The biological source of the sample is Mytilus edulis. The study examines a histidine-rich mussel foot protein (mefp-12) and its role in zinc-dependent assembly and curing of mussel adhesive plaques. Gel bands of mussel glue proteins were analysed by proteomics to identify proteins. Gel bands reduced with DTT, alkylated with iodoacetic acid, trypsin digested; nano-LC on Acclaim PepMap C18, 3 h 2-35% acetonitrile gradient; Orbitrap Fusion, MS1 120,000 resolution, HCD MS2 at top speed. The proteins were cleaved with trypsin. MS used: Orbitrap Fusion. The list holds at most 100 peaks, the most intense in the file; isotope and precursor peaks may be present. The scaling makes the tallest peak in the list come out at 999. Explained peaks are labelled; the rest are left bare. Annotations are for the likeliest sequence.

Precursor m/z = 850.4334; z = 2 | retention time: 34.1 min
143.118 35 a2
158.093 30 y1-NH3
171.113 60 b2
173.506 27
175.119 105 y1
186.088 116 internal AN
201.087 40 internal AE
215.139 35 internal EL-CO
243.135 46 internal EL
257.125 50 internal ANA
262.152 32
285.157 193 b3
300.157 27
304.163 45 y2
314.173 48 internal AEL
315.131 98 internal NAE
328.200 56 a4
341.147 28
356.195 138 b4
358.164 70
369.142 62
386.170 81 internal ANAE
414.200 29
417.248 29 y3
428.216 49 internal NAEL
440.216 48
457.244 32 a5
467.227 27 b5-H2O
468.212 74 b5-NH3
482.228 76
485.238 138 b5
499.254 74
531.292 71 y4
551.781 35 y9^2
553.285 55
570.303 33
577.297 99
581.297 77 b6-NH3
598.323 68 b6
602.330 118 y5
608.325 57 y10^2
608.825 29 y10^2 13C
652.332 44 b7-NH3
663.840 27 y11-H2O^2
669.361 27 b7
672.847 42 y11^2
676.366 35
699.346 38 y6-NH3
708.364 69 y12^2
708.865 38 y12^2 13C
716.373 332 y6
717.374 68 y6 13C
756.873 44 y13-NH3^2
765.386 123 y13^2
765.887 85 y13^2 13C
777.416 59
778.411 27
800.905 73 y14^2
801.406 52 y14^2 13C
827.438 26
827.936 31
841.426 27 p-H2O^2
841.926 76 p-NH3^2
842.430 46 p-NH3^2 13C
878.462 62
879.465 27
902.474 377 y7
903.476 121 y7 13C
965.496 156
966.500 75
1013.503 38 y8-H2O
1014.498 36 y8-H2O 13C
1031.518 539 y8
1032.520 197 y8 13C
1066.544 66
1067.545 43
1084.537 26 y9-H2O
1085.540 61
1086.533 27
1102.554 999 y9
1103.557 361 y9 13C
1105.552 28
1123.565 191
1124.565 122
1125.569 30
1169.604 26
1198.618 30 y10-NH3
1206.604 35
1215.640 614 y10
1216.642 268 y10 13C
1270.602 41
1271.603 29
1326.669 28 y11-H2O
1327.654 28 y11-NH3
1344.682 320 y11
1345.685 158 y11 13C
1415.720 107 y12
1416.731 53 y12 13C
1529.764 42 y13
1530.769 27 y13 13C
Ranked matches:
1) VANAELAEK[+58.0055]NANLER (leaning)